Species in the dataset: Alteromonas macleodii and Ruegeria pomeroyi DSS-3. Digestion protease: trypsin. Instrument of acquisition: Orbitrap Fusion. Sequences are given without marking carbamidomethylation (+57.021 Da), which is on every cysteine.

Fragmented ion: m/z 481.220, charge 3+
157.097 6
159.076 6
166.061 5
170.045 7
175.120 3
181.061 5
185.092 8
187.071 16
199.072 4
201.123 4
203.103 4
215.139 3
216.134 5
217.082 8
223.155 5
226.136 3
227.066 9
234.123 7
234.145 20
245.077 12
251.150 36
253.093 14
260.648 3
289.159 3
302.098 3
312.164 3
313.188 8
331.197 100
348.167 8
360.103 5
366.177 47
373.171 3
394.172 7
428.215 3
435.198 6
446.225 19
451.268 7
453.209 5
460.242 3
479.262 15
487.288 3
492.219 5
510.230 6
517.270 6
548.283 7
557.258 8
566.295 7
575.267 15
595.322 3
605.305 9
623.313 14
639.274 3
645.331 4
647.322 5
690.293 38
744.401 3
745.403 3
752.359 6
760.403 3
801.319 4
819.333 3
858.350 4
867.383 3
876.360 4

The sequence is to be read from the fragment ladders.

Neutral precursor mass: 1440.638 Da, from m/z 481.220 at charge 3+.

y ladder as read from the C-terminus, with water plus a proton (19.018) as the base:
y2 234.145: +215.127 = possibly K + S
y3 331.197: +97.052 = P
y4 446.225: +115.028 = D
y5 575.267: +129.042 = E
y6 690.293: +115.026 = D
y7 819.333: +129.040 = E
y8 876.360: +57.027 = G
Last y ion to MH+: 565.29 = a gap (residues unknown)

The b ions, taken from the N-terminus, build up from a proton (1.007):
b2 251.150: +250.143 = possibly H + L/I
b3 366.177: +115.027 = D
b4 479.262: +113.085 = L/I
b5 566.295: +87.033 = S
b6 623.313: +57.018 = G
b7 752.359: +129.046 = E
b8 867.383: +115.024 = D

Reading, N- to C-terminus: {250.143}DLSGEDEDP{215.127} (unresolved stretches are given as masses). Each L may be isoleucine.

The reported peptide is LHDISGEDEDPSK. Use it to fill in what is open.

LH weighs 250.143, for the gap of 250.143.
SK weighs 215.127, for the gap of 215.127.
Total: 1440.637 Da calculated, 1440.638 Da from the precursor.

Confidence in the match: confident
Peak labels: 157.097 y3-H2O++ | 159.076 int GE-CO | 185.092 int PS | 187.071 int GE | 201.123 int IS | 216.134 y2-H2O | 217.082 int ED-CO | 223.155 a2 | 227.066 int ED-H2O | 234.145 y2 | 245.077 int ED | 251.150 b2 | 253.093 int HD | 302.098 int GED | 312.164 b6++ | 313.188 y3-H2O | 331.197 y3 | 348.167 b3-H2O | 360.103 int DED | 366.177 b3 | 373.171 int DISG | 428.215 y4-H2O | 446.225 y4 | 451.268 a4 | 453.209 int HDIS | 479.262 b4 | 548.283 b5-H2O | 557.258 y5-H2O | 566.295 b5 | 575.267 y5 | 595.322 a6 | 605.305 b6-H2O | 623.313 b6 | 639.274 b12-H2O++ | 690.293 y6 | 752.359 b7 | 801.319 y7-H2O | 819.333 y7 | 858.350 y8-H2O | 867.383 b8 | 876.360 y8